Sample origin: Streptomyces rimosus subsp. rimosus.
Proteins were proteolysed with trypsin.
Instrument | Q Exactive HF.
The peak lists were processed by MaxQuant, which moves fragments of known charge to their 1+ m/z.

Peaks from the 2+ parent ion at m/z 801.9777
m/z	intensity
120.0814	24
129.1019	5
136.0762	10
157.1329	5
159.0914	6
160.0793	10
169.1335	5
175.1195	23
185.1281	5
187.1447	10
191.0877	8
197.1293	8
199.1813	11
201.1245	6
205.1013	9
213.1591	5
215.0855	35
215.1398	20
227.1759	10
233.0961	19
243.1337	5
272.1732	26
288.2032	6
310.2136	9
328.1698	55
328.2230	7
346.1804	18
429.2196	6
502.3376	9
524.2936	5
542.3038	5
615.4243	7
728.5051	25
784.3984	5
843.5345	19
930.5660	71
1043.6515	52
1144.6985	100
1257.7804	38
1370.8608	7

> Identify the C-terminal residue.
That is arginine (R).

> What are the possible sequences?
MTLLTLSDLLTLLR, probability 99%

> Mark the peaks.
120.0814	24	unassigned
129.1019	5	unassigned
136.0762	10	unassigned
157.1329	5	unassigned
159.0914	6	unassigned
160.0793	10	unassigned
169.1335	5	unassigned
175.1195	23	y1
185.1281	5	unassigned
187.1447	10	internal TL-CO
191.0877	8	unassigned
197.1293	8	internal TL-H2O
199.1813	11	internal LL-CO
201.1245	6	internal LS
205.1013	9	a2
213.1591	5	unassigned
215.0855	35	b2-H2O
215.1398	20	internal TL
227.1759	10	internal LL
233.0961	19	b2
243.1337	5	unassigned
272.1732	26	unassigned
288.2032	6	y2
310.2136	9	internal TLL-H2O
328.1698	55	b3-H2O
328.2230	7	internal TLL
346.1804	18	b3
429.2196	6	unassigned
502.3376	9	y4
524.2936	5	unassigned
542.3038	5	b5-H2O
615.4243	7	y5
728.5051	25	y6
784.3984	5	unassigned
843.5345	19	y7
930.5660	71	y8
1043.6515	52	y9
1144.6985	100	y10
1257.7804	38	y11
1370.8608	7	y12

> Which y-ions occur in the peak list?
y1, y2, y4, y5, y6, y7, y8, y9, y10, y11 and y12.

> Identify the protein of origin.
Oxytetracycline polyketide synthase acyl carrier protein (SRIMR7_02405, A0ABY3YSS7), residues 1 to 14.

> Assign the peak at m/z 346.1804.
Peak m/z 346.1804 -> b3: the first 3 residues (MTL), charge 1+.

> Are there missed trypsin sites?
Zero missed sites.